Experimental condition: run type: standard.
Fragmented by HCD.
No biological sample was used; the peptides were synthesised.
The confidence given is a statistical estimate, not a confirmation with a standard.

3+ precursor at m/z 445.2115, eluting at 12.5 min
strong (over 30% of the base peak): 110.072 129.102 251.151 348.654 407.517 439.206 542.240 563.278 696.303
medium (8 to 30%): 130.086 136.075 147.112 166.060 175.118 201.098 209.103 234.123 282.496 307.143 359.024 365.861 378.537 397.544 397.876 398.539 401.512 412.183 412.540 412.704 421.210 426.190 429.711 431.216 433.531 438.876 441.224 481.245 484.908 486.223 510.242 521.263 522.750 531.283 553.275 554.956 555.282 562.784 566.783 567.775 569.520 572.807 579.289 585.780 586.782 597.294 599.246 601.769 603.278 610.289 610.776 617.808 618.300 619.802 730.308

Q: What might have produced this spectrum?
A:
#1 IHSGDKPYEC(cam)K (prob. 99%)

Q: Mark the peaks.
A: 110.072 is H immonium, 129.102 is y(1)-H2O, 130.086 is y(1)-NH3, 136.075 is Y immonium, 147.112 is y(1), 251.151 is b(2), 307.143 is y(2), 348.654 is y(5) 2+, 407.517 is y(10) 3+, 412.704 is y(6) 2+, 439.206 is p-H2O 3+, 542.240 is y(9) 2+, 599.246 is y(4), 601.769 is y(10)-H2O 2+, 610.776 is y(10) 2+, 696.303 is y(5)